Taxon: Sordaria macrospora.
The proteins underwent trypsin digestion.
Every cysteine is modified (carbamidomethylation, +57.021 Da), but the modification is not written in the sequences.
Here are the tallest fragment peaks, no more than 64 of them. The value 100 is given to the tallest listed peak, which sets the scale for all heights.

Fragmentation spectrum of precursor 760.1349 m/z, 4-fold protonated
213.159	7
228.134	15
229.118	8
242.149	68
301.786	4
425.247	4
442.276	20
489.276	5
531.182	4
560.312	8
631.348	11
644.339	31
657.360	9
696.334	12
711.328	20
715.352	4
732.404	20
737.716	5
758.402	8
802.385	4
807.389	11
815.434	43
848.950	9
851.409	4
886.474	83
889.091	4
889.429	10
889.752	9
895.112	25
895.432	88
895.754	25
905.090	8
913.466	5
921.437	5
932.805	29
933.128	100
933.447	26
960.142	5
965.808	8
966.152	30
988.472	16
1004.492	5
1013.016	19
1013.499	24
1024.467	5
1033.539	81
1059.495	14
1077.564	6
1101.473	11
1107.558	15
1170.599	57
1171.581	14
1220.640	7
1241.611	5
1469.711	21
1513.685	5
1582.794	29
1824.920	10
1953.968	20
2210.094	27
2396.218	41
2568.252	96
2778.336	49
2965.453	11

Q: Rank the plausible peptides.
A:
#1 AAVLDGDWGKAEELLNNAHFAGTTNPGLR - 99%

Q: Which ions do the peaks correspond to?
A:
m/z 2568.252: y24
m/z 886.474: y9
m/z 1033.539: y10
m/z 242.149: b3
m/z 1170.599: y11
m/z 2778.336: y26-H2O
m/z 815.434: y8
m/z 2396.218: y22
m/z 1582.794: y15
m/z 932.805: y26^3+
m/z 2210.094: y21
m/z 895.112: y25^3+
m/z 1013.499: b10
m/z 1469.711: y14
m/z 442.276: y4
m/z 1953.968: y18
m/z 1013.016: y19^2+
m/z 228.134: int(LN)
m/z 1824.920: y17
m/z 657.360: y6
m/z 965.808: y27^3+
m/z 229.118: int(LD)
m/z 758.402: y7
m/z 213.159: int(VL)
m/z 1004.492: y19-NH3^2+
m/z 1241.611: b24^2+
m/z 425.247: y4-NH3

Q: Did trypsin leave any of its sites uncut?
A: 1 missed, following K10.

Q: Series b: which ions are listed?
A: b3, b10 and b24.